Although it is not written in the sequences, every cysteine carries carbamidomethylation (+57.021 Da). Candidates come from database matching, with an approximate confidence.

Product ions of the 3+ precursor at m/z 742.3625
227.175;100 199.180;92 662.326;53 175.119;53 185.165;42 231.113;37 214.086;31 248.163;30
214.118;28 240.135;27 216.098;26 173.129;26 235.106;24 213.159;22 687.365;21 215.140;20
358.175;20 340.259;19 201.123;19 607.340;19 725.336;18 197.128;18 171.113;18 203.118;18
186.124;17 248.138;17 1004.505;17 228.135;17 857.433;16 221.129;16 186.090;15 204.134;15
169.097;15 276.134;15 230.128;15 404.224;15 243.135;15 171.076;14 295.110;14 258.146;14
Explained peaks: 248.163 [y2 +TK]; 607.340 [y5 +PYV]; 857.433 [y7 +YS]; 1004.505 [y8 +F]; 276.134 [b2 +QF]; 358.175 [b3-NH3]; 248.138 [a2]
Rank 1: QFVVFEGNHYFYSPYVTK - probable
Modified residues: none
Elemental formula: C109H145N23O28
Precursor mass error: +1.2 ppm
Matched intensity: 13%
Bonds covered: 5 of 17
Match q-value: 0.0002
Source protein: Dolichyl-diphosphooligosaccharide--protein glycosyltransferase subunit 1 (RPN1, A0A674GML5)
Protein positions: 143-160
Taxon: Taeniopygia guttata
Observed mass: 2224.066 Da

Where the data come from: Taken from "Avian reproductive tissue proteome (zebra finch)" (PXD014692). The sample analysed here came from Taeniopygia guttata. Gonads dounced in RIPA buffer, 150 µg protein run on NuPAGE gel, 4 molecular-weight fractions per sample, in-gel trypsin digestion, StageTip desalting; EASY-nLC 1200 C18 215-min gradient, Q Exactive HF Top20 DDA, MaxQuant LFQ. Experimental condition: run type: fraction series; extract: RIPA buffer protein extract, SDS-PAGE in-gel tryptic digest. For digestion, trypsin was used. Precursors were fragmented using HCD.